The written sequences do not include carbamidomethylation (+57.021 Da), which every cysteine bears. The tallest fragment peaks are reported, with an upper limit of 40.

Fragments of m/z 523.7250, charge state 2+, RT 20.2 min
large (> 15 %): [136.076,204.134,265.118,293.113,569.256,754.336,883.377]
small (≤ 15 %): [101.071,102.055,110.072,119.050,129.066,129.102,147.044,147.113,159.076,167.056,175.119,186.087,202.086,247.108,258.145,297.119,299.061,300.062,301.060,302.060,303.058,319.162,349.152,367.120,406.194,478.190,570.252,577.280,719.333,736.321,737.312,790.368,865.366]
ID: YEGQYSN[Deamidated]GK (confidence 0.99)
PTMs: deamidation on N7; Error: +0.2 ppm; Intensity explained: 82%; Cleavages seen: 7 of 8; Protein: MORN repeat protein, putative (BN1205_006190, B6KGM6); Residues: 141-149; Taxon: Toxoplasma gondii; Observed mass: 1045.435 Da; Order not shown by the fragments: G3-Q4
Matched peaks:
136.076: Imm-Y
754.336: y7
265.118: a2
293.113: b2
204.134: y2
569.256: y5
883.377: y8
406.194: y4
129.102: y1-H2O
319.162: y3
865.366: y8-H2O
186.087: internal GQ
102.055: Imm-E
147.113: y1
349.152: internal GQY
736.321: y7-H2O
737.312: y7-NH3
101.071: Imm-Q
478.190: b4

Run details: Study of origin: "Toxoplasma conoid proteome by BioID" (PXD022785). Species of origin: Toxoplasma gondii RH. Proteins were proteolysed with trypsin. Instrument: Q Exactive.